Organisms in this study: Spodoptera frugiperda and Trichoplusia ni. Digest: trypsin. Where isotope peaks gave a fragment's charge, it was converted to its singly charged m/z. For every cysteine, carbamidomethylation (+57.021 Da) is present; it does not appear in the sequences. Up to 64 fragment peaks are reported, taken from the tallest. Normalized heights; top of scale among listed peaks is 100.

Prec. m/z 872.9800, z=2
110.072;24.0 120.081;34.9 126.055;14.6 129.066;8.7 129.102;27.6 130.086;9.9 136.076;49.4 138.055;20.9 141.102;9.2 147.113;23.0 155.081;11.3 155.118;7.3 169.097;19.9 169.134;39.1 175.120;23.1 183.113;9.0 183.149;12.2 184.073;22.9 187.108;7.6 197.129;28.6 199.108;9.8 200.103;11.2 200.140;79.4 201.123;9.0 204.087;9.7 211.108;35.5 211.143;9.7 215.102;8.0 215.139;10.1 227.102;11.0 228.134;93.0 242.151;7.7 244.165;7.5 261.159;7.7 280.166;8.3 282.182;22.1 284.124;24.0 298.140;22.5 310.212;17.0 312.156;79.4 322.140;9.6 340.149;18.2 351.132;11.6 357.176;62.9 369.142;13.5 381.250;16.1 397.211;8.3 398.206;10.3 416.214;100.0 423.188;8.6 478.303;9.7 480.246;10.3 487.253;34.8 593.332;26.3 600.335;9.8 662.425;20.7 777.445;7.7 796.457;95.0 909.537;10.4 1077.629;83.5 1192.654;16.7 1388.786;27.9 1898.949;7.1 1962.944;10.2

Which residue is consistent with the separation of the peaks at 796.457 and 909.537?
They sit 113.080 apart, and that matches leucine or isoleucine (L/I) (residue mass 113.084).

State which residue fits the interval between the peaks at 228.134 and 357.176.
The interval measures 129.042 and matches glutamate (E), residue mass 129.043.

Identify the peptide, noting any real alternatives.
NLEPVDPALPVLAPGDK
Certainty: very high, 99%
Other candidates: n/a

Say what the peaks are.
416.214 y4
796.457 y8
228.134 b2
1077.629 y11
200.140 a2
312.156 internal-PVD
357.176 b3
169.134 internal-PV-CO
211.108 b2-NH3
487.253 y5
197.129 internal-PV
1388.786 y14
129.102 y1-H2O
593.332 internal-PVDPAL
284.124 internal-DPA
147.113 y1
282.182 internal-PAL
169.097 internal-PA
340.149 b3-NH3
310.212 internal-LPV
1192.654 y12
381.250 internal-ALPV
183.149 internal-LP-CO
155.081 internal-PG
227.102 internal-EP
909.537 y9
398.206 y4-H2O
480.246 internal-PVDPA
130.086 y1-NH3
600.335 y6
199.108 internal-EP-CO
478.303 internal-PALPV
211.143 internal-LP
141.102 internal-PA-CO
397.211 internal-DPAL
215.102 internal-VD
187.108 internal-VD-CO

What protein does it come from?
SFRICE_010142 (SFRICE_010142, A0A2H1VF87, Spodoptera frugiperda), residues 301 to 317; number of other genes with the same peptide: 2.

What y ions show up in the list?
y1, y4, y5, y6, y8, y9, y11, y12 and y14.